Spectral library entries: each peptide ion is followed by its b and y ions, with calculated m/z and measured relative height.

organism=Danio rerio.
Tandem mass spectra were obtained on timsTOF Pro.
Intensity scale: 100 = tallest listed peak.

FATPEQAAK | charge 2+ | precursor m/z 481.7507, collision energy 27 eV
219.11	100	b2
289.19	34	y3
417.21	51	b4
417.25	59	y4
546.26	77	b5
546.29	62	y5
643.34	61	y6
744.39	23	y7
745.35	63	b7
815.43	56	y8
816.39	38	b8

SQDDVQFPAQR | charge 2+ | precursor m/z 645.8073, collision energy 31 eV
303.18	18	y2
331.12	20	b3
374.21	15	y3
446.15	19	b4
471.27	100	y4
545.22	18	b5
618.34	42	y5
673.28	18	b6
746.39	30	y6
820.35	17	b7
845.46	5	y7
960.49	11	y8
1075.52	12	y9

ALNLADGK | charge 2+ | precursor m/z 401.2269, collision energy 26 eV
204.13	37	y2
299.17	44	b3
319.16	65	y3
390.20	100	y4
483.29	11	b5
503.28	57	y5
617.33	80	y6
730.41	5	y7

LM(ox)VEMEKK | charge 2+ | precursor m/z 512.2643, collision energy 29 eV
275.21	77	y2
360.20	19	b3
404.25	75	y3
489.24	100	b4
664.33	60	y5
763.40	16	y6
910.44	79	y7

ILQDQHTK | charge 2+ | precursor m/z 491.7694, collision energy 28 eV
227.18	26	b2
248.16	33	y2
355.23	8	b3
385.22	76	y3
513.28	37	y4
598.32	15	b5
628.30	58	y5
735.38	32	b6
756.36	100	y6
836.43	17	b7
869.45	63	y7